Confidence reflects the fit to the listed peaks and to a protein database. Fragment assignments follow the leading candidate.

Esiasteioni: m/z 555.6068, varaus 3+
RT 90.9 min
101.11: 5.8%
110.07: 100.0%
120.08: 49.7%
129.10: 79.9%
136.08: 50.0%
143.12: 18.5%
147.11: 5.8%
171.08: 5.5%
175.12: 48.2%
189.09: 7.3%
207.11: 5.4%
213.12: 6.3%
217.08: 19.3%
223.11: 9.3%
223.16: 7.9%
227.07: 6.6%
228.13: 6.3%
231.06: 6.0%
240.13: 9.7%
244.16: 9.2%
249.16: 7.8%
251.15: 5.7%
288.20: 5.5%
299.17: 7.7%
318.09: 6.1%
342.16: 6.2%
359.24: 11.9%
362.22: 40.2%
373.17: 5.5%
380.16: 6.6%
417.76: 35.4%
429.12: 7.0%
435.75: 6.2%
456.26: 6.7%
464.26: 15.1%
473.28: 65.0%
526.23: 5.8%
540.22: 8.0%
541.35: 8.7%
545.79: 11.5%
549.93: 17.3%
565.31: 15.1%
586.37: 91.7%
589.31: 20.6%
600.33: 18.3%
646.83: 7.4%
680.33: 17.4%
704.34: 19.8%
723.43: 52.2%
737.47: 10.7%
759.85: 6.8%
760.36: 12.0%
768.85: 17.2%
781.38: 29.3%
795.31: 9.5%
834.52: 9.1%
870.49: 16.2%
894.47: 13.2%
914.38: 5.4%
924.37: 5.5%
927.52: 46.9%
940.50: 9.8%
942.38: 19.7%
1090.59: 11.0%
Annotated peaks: 110.07 = Imm-H, 586.37 = y5, 473.28 = y4, 723.43 = y6, 136.08 = Imm-Y, 120.08 = Imm-F, 175.12 = y1, 927.52 = y8, 362.22 = y6++, 589.31 = y10++, 704.34 = y12++, 942.38 = b8, 549.93 = parent-NH3+++, 768.85 = y13++, 870.49 = y7, 464.26 = y8++, 760.36 = y13-H2O++ 13C, 359.24 = y3, 545.79 = y9++, 1090.59 = y9, 240.13 = b2-H2O, 795.31 = b7, 540.22 = b9++, 223.16 = int(HL-CO), 299.17 = int(LNA), 646.83 = y11++, 759.85 = y13-H2O++, 456.26 = y4-NH3, 228.13 = int(LN), 342.16 = int(GFH), 435.75 = y7++, 318.09 = int(DDS), 231.06 = int(DD), 101.11 = a1, 251.15 = int(HL), 288.20 = y2, 373.17 = b3, 924.37 = b8-H2O, 914.38 = a8
Peptide call: KEDDSYGFHLNAIR
Probability: 99%
Modifications: none
Monoisotopic mass: 1663.7954 Da
Mass error: +1.9 ppm
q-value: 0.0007
Taxon: Mus musculus
Residues the ladder does not order: none

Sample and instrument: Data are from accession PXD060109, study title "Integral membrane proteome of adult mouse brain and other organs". The sample is from Mus musculus. Experimental condition: genotype: wild type; material: kidney; extract: integral membrane fraction (carbonate-extracted); time: adult. Protease used: trypsin.